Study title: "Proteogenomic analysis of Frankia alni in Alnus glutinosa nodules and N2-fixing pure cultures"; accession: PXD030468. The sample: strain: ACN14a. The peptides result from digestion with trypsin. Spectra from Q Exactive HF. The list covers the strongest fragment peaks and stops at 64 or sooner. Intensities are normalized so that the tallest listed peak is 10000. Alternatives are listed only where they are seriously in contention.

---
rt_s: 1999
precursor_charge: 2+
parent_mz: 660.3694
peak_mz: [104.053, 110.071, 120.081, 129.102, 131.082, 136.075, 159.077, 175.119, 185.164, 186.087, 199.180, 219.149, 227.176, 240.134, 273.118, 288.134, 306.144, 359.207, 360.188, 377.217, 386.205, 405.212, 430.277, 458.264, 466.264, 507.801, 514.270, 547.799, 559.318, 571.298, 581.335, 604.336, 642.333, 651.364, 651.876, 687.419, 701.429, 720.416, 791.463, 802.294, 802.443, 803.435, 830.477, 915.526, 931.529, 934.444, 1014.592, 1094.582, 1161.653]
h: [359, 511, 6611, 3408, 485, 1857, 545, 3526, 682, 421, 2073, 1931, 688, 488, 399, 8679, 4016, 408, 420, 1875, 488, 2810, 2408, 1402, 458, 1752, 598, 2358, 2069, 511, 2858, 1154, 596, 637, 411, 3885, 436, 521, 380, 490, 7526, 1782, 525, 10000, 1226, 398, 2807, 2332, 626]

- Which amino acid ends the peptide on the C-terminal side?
  Arginine (R).

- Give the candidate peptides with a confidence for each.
  GTFVIDKEGVVR [0.99]

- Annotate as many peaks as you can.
  120.08,immonium F
131.08,a2
159.08,b2
175.12,y1
288.13,b3-H2O
306.14,b3
377.22,a4
405.21,b4
430.28,y4
458.26,y8++
507.80,y9++
559.32,y5
581.34,y10++
651.36,parent-H2O++
687.42,y6
802.44,y7
915.53,y8
1014.59,y9
1161.65,y10

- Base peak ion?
  The ion observed at m/z 915.526 is y8. It represents the last 8 residues (IDKEGVVR), charge 1+.

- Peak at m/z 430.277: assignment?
  The annotation at m/z 430.277 is y4, which stands for the last 4 residues (GVVR), charge 1+.

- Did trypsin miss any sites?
  1, on the C-terminal side of K7.

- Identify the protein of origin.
  Alkyl hydroperoxide reductase E (bcp, Q0RFQ6), residues 118 to 129.